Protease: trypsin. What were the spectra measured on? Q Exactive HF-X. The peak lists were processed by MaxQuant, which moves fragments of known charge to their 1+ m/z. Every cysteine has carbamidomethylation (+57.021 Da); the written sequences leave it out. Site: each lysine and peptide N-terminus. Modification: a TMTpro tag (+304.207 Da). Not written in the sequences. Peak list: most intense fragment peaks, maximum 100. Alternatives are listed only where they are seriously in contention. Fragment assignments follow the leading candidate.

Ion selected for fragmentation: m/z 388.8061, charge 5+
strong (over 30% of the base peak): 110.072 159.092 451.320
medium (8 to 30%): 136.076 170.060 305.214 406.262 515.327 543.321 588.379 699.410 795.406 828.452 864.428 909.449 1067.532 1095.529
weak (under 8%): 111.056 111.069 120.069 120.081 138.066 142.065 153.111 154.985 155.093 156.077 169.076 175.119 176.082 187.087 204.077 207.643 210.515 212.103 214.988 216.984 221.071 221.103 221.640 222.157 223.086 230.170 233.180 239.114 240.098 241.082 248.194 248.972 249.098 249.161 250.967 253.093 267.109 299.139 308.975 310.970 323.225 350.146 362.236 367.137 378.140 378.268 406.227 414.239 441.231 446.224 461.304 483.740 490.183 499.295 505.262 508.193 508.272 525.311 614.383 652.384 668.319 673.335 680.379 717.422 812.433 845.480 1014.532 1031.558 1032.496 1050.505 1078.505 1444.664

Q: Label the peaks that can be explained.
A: 451.32 is y1 +K | 588.38 is y2 +H | 717.42 is y3 +E | 845.48 is y4 +Q | 1031.56 is y5 +W | 406.26 is b1 +T | 543.32 is b2 +H | 680.38 is b3 +H | 795.41 is b4 +D | 909.45 is b5 +N | 1095.53 is b6 +W | 699.41 is y3-H2O | 828.45 is y4-NH3 | 414.24 is y4-H2O++ | 1014.53 is y5-NH3 | 525.31 is b2-H2O | 446.22 is b5-H2O++ | 1078.51 is b6-NH3 | 378.27 is a1 | 515.33 is a2 | 652.38 is a3 | 1067.53 is a6 | 239.11 is int(EH-CO) | 249.10 is int(EH-H2O) | 253.09 is int(HD) | 267.11 is int(EH) | 367.14 is int(HDN) | 110.07 is imm H | 159.09 is imm W | 305.21 is cleaved tag

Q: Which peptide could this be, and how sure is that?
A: THHDNWQEHK - high